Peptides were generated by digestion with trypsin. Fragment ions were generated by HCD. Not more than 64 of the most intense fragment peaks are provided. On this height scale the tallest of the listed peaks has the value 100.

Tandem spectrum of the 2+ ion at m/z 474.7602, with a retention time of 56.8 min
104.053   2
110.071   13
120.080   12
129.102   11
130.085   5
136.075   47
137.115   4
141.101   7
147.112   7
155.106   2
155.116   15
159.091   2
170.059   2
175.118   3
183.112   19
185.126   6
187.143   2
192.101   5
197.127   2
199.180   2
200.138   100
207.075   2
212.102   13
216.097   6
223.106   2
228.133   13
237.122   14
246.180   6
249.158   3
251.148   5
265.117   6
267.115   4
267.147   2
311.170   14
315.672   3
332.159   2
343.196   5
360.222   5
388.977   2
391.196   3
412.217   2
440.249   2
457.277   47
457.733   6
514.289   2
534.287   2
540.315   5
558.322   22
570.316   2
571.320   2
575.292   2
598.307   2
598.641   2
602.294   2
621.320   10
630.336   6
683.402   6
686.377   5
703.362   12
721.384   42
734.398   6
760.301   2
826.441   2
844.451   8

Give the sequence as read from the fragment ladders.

Neutral precursor mass: 947.506 Da, from m/z 474.7602 at charge 2+.

y ions: C-terminus first, starting mass water plus a proton (19.018):
y1 147.112: +128.094 = K
y2 246.180: +99.068 = V
y3 360.222: +114.042 = N
y4 457.277: +97.055 = P
y5 558.322: +101.045 = T
y6 721.384: +163.062 = Y
Step from the final y ion to the whole peptide (MH+): 227.13 = a gap, perhaps A + R, or L/I + N, or Q + V

b-ion ladder, read starting at the N-terminus, from a single proton (1.007):
b2 228.133: +227.126 = a gap, perhaps A + R, or L/I + N, or Q + V
b3 391.196: +163.063 = Y

Result: <gap 227.126>YTPNVK, incomplete where a mass is shown.

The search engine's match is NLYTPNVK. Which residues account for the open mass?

The gap of 227.126 is NL, calculated 227.127.
Calculated mass 947.508 Da; observed 947.506 Da.

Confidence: 0.99
Assignments:
129.10	y1-H2O
130.09	y1-NH3
136.08	imm Y
147.11	y1
200.14	a2
212.10	int. PN
228.13	b2
237.12	int. YT-CO
246.18	y2
265.12	int. YT
311.17	int. PNV
343.20	y3-NH3
360.22	y3
391.20	b3
412.22	int. TPNV
440.25	y4-NH3
457.28	y4
540.32	y5-H2O
558.32	y5
721.38	y6